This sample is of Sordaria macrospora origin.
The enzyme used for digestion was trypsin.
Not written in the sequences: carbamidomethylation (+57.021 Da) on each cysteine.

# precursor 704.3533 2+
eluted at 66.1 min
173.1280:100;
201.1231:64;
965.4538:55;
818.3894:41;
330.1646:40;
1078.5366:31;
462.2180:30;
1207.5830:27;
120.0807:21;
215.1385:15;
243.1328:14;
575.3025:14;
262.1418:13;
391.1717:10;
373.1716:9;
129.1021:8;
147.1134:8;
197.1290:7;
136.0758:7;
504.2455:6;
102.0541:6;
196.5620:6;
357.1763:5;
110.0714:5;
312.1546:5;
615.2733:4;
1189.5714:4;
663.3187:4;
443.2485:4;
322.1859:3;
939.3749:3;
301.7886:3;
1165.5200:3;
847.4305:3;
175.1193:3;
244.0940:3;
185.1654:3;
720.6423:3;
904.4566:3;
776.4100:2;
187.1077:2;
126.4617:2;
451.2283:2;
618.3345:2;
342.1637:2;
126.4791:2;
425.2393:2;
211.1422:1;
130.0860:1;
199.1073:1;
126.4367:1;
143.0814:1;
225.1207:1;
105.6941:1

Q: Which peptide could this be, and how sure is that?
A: SLELFNEIAEDK
P(correct): 99%

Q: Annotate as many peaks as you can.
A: imm. E = 102.0541, imm. F = 120.0807, y1-H2O = 129.1021, y1-NH3 = 130.0860, y1 = 147.1134, a2 = 173.1280, b2 = 201.1231, internal LE-CO = 215.1385, internal LE-H2O = 225.1207, internal LE = 243.1328, internal NE = 244.0940, y2 = 262.1418, b3-H2O = 312.1546, b3 = 330.1646, internal NEI = 357.1763, y3-H2O = 373.1716, b4-H2O = 425.2393, b4 = 443.2485, y4 = 462.2180, internal ELFN = 504.2455, y5 = 575.3025, y7 = 818.3894, y8 = 965.4538, y9 = 1078.5366, y10-H2O = 1189.5714, y10 = 1207.5830

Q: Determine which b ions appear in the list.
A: b2, b3 and b4.

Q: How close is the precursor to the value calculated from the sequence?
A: The calculated m/z comes out at 704.3537, for an error of -0.6 ppm.

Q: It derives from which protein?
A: Histidine kinase/HSP90-like ATPase domain-containing protein (SMACR_04445, A0A8S8ZWW4), residues 399 to 410.